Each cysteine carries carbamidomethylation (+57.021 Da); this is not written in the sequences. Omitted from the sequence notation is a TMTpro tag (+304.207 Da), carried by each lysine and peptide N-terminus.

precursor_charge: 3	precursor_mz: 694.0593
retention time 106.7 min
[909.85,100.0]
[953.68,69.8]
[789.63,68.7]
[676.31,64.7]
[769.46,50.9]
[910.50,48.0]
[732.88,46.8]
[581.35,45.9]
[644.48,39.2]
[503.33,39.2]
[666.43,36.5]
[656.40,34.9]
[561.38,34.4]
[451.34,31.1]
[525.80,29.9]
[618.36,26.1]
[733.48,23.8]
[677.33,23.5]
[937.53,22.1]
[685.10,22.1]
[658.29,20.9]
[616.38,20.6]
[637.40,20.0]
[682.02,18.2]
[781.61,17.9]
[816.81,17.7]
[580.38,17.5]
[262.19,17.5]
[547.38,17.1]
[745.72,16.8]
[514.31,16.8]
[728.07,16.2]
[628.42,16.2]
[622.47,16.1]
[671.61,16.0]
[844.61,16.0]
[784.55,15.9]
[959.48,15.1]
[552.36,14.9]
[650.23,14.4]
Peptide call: YTSLPALADDILQLSR (90%)
Modified residues: only the fixed ones
Formula: C87[13C]7H155N21[15N]2O29
Precursor error: +1.2 ppm
Matched intensity: 53%
Bond coverage: 8 of 15
Observed mass: 2079.156 Da
Stretches of unproven order: Y1-L4, P5-A6, L7-A8, Q13-L14
What each peak is:
  262.19 y2
  503.33 y4
  616.38 y5
  959.48 y8
  769.46 b4
  937.53 b6
  561.38 b8^2
  676.31 b10^2
  732.88 b11^2
  789.63 b12^2
  909.85 b14^2
  953.68 b15^2
  628.42 a3
  552.36 b8-H2O^2 or b2-NH3
  656.40 b3 or y12^2
  844.61 y7 or b13-H2O^2

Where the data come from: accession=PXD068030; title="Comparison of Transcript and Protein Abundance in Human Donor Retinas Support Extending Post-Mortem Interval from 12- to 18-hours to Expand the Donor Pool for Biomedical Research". Sample organism: Homo sapiens. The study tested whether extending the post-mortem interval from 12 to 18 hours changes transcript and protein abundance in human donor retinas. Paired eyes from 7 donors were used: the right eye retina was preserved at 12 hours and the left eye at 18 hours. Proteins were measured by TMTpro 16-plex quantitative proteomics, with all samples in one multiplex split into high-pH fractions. Recorded for this sample: material: retina (macular punch inferior to fovea); mixed in multiplex: post-mortem interval 12 h and 18 h, 7 donors; fraction: high pH fraction 31% acetonitrile. The peptides result from digestion with trypsin. Instrument: Orbitrap Eclipse; fragmentation: CID. The fragment scans are low resolution (about ±0.5 m/z).